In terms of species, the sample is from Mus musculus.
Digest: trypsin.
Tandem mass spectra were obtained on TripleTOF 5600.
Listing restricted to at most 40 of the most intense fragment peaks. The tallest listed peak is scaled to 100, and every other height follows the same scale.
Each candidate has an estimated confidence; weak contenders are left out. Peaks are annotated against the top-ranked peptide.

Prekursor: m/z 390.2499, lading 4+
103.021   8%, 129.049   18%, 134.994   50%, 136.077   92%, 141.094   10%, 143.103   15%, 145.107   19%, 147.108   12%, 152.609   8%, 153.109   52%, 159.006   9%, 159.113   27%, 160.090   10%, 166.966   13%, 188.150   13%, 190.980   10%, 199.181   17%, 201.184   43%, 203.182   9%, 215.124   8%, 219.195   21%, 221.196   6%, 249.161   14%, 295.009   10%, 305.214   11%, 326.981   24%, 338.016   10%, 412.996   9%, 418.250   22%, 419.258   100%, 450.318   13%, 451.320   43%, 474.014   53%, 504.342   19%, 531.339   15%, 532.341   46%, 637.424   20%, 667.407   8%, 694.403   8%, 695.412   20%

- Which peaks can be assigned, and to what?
    451.320 y1
  637.424 y3
  419.258 b1
  532.341 b2
  695.412 b3
  504.342 a2
  667.407 a3
  136.077 imm. Y
  305.214 tag ion

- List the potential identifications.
  (itraq8)-NLYIISVK(itraq8)
Certainty: almost certain

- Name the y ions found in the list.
  y1 and y3.